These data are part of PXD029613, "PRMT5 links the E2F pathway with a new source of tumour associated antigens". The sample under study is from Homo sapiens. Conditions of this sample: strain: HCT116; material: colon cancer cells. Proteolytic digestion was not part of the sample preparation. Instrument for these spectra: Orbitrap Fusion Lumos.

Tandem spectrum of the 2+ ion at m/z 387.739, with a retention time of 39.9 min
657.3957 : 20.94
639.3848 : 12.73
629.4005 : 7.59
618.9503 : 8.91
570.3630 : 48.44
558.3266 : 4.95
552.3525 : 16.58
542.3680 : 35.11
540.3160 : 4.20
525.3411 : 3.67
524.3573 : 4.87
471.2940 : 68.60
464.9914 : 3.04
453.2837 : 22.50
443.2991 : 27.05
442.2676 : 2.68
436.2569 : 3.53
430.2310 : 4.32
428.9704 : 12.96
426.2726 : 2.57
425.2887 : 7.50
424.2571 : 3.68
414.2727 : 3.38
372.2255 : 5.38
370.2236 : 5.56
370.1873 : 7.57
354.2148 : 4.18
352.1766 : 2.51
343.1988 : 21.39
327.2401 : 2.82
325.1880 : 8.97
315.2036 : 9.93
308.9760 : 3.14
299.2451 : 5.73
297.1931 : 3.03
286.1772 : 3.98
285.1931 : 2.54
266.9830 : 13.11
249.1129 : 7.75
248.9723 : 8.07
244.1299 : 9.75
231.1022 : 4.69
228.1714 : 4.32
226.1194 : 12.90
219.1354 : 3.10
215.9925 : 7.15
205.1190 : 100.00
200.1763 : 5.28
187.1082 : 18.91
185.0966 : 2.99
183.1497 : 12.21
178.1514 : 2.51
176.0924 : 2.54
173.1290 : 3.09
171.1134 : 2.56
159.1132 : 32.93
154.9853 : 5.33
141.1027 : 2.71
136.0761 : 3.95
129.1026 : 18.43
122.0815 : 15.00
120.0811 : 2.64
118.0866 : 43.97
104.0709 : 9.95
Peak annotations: 118.0866 [y_1+], 205.1190 [y_2+], 228.1714 [b_2+], 285.1931 [b_3+], 372.2255 [b_4+], 471.2940 [b_5+], 570.3630 [b_6+], 657.3957 [b_7+], 187.1082 [y_2-H2O+], 286.1772 [y_3-H2O+], 354.2148 [b_4-H2O+], 453.2837 [b_5-H2O+], 552.3525 [b_6-H2O+], 639.3848 [b_7-H2O+], 200.1763 [a_2+], 443.2991 [a_5+], 542.3680 [a_6+], 629.4005 [a_7+], 226.1194 [int. VGS-H2O], 244.1299 [int. VGS], 343.1988 [int. VGSV]
First choice: KVGSVVSV
Certainty: 0.99
Modified residues: none
Theoretical neutral mass: 773.4647 Da
Protein's organism: Homo sapiens
Residues whose order the peaks leave open: K1-V2